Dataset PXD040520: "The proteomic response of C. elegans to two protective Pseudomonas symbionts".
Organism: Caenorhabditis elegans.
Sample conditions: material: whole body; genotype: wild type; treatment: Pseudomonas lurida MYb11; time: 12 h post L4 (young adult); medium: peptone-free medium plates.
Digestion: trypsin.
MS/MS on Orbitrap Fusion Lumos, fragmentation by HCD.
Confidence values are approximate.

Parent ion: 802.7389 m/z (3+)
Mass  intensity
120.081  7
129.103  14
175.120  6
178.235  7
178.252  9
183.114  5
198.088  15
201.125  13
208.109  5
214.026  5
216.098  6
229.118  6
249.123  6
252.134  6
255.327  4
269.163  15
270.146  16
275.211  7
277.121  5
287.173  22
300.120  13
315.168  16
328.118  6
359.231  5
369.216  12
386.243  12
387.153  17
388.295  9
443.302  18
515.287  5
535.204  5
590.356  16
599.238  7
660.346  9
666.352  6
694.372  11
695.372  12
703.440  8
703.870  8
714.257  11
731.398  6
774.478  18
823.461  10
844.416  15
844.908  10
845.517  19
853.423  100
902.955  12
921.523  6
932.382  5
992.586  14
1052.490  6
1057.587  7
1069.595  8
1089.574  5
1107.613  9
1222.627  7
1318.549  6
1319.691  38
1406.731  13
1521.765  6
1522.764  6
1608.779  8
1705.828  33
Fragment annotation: F immonium (120.081), y1-H2O (129.103), VT-H2O internal (183.114), b3-H2O (198.088), VT internal (201.125), b3 (216.098), DL internal (229.118), y2 (275.211), y5-NH3²⁺ (287.173), PSD internal (300.120), b4 (315.168), PDD internal (328.118), PSDS internal (387.153), y3 (388.295), b6 (515.287), y5 (590.356), PSDSPD internal (599.238), y12²⁺ (660.346), y6 (703.440), y13²⁺ (703.870), y7 (774.478), y16-H2O²⁺ (844.416), y16-NH3²⁺ (844.908), y8 (845.517), y16²⁺ (853.423), y17²⁺ (902.955), y9 (992.586), y10 (1107.613), y11 (1222.627), y12 (1319.691), y13 (1406.731), y14 (1521.765), y14 isotope (1522.764), y15 (1608.779), y16 (1705.828)
Top hit: GTGVVTSVPSDSPDDFAALSDLKK
Match confidence: very high, 99%
Lower-ranked matches: none found
Modifications: none
Chemical formula: C104H168N26O39
Precursor error: -0.6 ppm
Share of listed intensity explained: 69%
Backbone bonds with an ion: 18 of 23
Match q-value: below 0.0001
Protein match: Leucine--tRNA ligase (lars-1, Q09996)
Position in protein: 386-409
Species: Caenorhabditis elegans
Neutral mass: 2405.195 Da